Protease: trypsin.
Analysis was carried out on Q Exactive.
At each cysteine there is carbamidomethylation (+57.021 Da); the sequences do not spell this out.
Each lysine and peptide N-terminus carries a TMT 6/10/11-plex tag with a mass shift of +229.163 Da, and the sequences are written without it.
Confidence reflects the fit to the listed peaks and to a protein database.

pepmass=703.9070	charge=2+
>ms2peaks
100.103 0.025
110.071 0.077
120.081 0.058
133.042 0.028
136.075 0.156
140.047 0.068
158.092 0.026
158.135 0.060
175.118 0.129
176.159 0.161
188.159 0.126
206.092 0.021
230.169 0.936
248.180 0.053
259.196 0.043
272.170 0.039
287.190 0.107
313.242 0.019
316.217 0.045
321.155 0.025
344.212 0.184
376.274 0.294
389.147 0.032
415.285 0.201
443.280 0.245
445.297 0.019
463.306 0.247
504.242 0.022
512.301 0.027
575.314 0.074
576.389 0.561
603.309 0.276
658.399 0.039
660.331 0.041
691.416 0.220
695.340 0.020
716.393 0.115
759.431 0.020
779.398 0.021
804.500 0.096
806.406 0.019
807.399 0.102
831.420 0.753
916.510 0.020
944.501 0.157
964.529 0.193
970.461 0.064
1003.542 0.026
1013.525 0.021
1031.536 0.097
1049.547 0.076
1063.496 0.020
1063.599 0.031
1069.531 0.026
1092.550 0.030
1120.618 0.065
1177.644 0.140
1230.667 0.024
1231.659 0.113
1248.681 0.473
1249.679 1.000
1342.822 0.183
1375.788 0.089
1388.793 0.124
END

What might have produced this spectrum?
1. GGVCIDLSK 0.99

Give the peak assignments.
mz,ion
133.042,imm. C(cam)
230.169,intact tag
259.196,a1+
287.190,b1+
316.217,a2+
344.212,b2+
376.274,y1+
389.147,CID internal
415.285,a3+
443.280,b3+
445.297,y2-H2O+
463.306,y2+
575.314,a4+
576.389,y3+
603.309,b4+
691.416,y4+
716.393,b5+
804.500,y5+
831.420,b6+
916.510,a7+
944.501,b7+
964.529,y6+
1003.542,a8+
1013.525,b8-H2O+
1031.536,b8+
1063.599,y7+
1120.618,y8+

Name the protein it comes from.
Probable D-lactate dehydrogenase, mitochondrial (NEMVEDRAFT_v1g173328, A7SQV7), residues 118 to 126.

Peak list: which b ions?
b1, b2, b3, b4, b5, b6, b7 and b8.

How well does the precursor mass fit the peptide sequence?
Computed m/z 703.9075, giving -0.7 ppm error.